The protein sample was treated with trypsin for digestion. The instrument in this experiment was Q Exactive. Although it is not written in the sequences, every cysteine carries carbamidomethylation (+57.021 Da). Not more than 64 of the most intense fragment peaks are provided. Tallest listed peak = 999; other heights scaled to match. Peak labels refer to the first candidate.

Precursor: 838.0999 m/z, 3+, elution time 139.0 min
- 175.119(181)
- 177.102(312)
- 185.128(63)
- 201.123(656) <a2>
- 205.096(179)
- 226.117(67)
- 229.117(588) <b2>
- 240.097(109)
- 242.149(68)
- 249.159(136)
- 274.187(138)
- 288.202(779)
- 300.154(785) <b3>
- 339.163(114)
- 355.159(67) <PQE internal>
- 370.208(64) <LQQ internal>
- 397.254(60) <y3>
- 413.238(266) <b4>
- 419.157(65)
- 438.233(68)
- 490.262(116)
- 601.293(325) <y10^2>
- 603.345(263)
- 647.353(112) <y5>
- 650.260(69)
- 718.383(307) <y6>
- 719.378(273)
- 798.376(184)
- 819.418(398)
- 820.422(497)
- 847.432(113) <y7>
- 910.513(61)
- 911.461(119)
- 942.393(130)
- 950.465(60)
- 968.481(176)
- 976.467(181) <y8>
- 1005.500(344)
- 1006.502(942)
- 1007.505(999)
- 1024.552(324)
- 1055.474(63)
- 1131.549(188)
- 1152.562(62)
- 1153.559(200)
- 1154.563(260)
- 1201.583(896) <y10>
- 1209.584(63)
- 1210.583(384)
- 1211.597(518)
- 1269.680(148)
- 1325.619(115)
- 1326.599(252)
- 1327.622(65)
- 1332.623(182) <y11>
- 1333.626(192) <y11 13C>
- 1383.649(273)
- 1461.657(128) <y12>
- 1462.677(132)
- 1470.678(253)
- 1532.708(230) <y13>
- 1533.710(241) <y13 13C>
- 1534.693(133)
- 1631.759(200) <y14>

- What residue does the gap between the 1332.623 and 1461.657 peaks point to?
  The interval measures 129.034 and matches glutamate (E), residue mass 129.043.

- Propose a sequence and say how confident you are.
  DIALLQQVVAEMPQEEASYHIK
Posterior probability: 99%

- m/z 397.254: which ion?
  The ion observed at m/z 397.254 is y3. It represents the last 3 residues (HIK), charge 1+.

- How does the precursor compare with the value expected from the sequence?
  The theoretical value, m/z 838.0966, yields a relative error of +4.0 ppm.

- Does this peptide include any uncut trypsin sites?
  No missed cleavages.

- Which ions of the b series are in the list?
  b2, b3 and b4.